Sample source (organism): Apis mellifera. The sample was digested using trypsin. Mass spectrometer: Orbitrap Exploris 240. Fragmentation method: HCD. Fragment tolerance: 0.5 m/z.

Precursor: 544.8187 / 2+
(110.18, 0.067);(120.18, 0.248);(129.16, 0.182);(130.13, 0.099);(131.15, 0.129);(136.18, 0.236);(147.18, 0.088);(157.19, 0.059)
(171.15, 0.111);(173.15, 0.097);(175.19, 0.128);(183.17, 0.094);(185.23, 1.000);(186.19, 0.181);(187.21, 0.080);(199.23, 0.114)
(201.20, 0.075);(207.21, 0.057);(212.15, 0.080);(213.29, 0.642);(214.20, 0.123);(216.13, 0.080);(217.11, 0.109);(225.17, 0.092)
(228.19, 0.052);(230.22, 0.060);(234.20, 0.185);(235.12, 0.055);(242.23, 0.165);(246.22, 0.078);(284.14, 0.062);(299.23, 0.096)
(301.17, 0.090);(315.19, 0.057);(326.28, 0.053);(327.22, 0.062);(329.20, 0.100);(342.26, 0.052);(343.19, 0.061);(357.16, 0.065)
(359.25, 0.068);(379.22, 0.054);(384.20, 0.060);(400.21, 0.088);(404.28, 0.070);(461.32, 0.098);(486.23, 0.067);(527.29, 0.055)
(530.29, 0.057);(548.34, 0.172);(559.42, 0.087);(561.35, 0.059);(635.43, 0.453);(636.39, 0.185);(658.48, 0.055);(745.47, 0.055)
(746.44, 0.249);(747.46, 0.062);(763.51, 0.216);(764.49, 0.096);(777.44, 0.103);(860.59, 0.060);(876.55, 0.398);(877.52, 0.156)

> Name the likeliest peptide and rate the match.
1. IVIQSSGGLSK, probability 99%

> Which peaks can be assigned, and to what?
129.16 = y1-H2O, 147.18 = y1, 185.23 = a2, 213.29 = b2, 216.13 = y2-H2O, 234.20 = y2, 326.28 = b3, 404.28 = y4, 461.32 = y5, 530.29 = y6-H2O, 548.34 = y6, 635.43 = y7, 636.39 = y7 M+1, 745.47 = y8-H2O, 746.44 = y8-NH3, 747.46 = y8-NH3 M+1, 763.51 = y8, 764.49 = y8 M+1, 876.55 = y9, 877.52 = y9 M+1

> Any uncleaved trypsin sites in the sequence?
No missed cleavages.

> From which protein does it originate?
Heat shock protein cognate 5 (408605, A0A7M6ULL9), residues 551 to 561.

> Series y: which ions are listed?
y1, y2, y4, y5, y6, y7, y8 and y9.

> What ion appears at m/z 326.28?
At m/z 326.28: b3, corresponding to the first 3 residues (IVI), charge 1+.